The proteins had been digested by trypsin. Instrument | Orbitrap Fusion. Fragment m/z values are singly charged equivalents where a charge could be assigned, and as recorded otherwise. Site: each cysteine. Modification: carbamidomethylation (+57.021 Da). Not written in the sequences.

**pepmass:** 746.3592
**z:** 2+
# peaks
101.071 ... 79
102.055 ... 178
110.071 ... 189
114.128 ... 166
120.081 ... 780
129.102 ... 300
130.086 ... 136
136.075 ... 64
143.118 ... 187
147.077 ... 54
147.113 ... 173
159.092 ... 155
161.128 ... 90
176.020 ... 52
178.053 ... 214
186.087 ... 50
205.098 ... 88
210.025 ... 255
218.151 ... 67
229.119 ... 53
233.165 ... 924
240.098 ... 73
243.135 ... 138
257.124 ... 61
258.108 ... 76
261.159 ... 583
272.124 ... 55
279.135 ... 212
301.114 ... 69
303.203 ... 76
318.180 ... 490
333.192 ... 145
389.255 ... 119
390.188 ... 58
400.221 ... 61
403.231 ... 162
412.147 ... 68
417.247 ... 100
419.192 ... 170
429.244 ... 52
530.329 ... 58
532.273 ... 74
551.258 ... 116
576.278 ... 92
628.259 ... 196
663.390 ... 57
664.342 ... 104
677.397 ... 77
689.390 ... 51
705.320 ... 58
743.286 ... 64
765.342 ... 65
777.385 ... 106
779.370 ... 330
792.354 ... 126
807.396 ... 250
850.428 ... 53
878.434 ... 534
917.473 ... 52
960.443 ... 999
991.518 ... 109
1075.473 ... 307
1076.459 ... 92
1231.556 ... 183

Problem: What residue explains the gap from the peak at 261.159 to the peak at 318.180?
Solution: Subtraction gives 57.021, which matches the residue mass of glycine (G) (57.021).

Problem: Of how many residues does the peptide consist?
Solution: Number of residues: 13.

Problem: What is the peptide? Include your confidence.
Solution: LFGVDPASEQDWK
How sure: almost certain, 99%

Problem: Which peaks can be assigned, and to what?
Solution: 147.113 = y(1) | 333.192 = y(2) | 576.278 = y(4) | 705.320 = y(5) | 792.354 = y(6) | 960.443 = y(8) | 1075.473 = y(9) | 1231.556 = y(11) | 261.159 = b(2) | 318.180 = b(3) | 417.247 = b(4) | 532.273 = b(5) | 129.102 = y(1)-18 | 130.086 = y(1)-17 | 233.165 = a(2) | 389.255 = a(4) | 205.098 = int. FG | 240.098 = int. EQ-18 | 258.108 = int. EQ | 272.124 = int. GVD | 419.192 = int. FGVD | 628.259 = int. PASEQD | 101.071 = immonium Q | 102.055 = immonium E | 120.081 = immonium F | 159.092 = immonium W